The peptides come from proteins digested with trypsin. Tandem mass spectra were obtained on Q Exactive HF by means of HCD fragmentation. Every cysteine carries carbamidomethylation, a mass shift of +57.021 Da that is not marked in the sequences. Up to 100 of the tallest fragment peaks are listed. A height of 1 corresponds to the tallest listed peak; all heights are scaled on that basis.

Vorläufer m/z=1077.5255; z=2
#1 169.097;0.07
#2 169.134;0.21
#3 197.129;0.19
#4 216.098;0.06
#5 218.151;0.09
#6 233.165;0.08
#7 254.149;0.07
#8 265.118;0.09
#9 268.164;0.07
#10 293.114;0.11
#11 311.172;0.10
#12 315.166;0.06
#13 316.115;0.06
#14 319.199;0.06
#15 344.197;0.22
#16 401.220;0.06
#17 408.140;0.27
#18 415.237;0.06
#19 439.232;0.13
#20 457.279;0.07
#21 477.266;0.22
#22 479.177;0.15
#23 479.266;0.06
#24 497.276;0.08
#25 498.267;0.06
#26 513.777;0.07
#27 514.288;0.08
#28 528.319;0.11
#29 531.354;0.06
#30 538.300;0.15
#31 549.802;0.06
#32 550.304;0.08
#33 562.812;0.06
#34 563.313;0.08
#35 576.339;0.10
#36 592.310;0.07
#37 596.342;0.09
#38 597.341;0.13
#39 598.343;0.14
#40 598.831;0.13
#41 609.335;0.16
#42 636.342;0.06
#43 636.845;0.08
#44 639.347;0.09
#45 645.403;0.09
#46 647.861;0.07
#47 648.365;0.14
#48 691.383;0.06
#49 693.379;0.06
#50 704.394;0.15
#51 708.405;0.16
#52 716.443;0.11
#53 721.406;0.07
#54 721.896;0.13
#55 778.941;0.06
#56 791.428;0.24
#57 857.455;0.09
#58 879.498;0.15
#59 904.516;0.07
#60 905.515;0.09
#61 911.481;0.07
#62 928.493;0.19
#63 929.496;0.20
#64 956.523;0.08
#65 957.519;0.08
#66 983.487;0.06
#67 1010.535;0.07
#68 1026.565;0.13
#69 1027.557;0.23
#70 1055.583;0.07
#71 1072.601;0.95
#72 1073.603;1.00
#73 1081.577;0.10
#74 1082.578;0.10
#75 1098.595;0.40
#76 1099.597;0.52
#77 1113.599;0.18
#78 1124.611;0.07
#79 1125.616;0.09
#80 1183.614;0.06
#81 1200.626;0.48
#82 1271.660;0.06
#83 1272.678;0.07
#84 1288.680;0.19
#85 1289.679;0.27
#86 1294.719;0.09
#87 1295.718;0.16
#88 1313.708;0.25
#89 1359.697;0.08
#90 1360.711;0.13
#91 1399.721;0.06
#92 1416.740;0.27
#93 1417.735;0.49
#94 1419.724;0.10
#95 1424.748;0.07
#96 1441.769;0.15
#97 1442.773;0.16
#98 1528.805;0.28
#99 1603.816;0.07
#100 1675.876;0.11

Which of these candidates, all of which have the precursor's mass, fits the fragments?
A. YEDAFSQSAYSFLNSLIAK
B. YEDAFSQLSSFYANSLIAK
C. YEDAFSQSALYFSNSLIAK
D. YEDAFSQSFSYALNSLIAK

Candidate B, YEDAFSQLSSFYANSLIAK.

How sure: 99%
Fragment assignments:
218.151,y2
531.354,y5
645.403,y6
716.443,y7
879.498,y8
1026.565,y9
513.777,y9^2+
1113.599,y10
1200.626,y11
1313.708,y12
1441.769,y13
1528.805,y14
1675.876,y15
293.114,b2
408.140,b3
479.177,b4
1183.614,y11-NH3
592.310,y11-NH3^2+
1295.718,y12-H2O
648.365,y12-H2O^2+
1424.748,y13-NH3
265.118,a2
315.166,NSL internal
316.115,EDA internal
1442.773,y13 iso1